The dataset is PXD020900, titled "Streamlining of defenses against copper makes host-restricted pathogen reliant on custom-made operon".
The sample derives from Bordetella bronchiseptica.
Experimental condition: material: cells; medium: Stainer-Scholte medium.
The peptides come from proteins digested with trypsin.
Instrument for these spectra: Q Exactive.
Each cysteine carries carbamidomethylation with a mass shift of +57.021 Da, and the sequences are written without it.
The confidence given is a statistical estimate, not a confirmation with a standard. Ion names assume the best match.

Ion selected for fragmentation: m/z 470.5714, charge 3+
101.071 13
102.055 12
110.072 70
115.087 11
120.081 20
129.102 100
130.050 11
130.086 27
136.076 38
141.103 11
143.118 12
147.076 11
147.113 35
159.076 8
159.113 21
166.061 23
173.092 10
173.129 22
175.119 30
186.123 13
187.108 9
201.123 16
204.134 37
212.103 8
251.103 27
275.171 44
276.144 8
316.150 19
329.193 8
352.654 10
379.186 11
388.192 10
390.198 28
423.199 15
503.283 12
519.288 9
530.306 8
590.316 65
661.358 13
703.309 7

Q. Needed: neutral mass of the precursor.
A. Result 1408.692 Da; calc: (m/z − 1.00728) × 3.

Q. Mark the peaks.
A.
y1-H2O 129.102
imm(H) 110.072
y6 590.316
y3 275.171
y2 204.134
y1 147.113
y4 390.198
y1-NH3 130.086
b1 166.061
internal-SL-CO 173.129
internal-SLD 316.150
internal-SL 201.123
b3 423.199
y2-H2O 186.123
y5 503.283
imm(E) 102.055
b6-NH3²⁺ 352.654
y2-NH3 187.108
b3²⁺ 212.103
b2-H2O 276.144

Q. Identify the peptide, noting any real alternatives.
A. (fo)-HKEPNSVSLDAGK
Conf.: strong, 90%
Close rivals: none in contention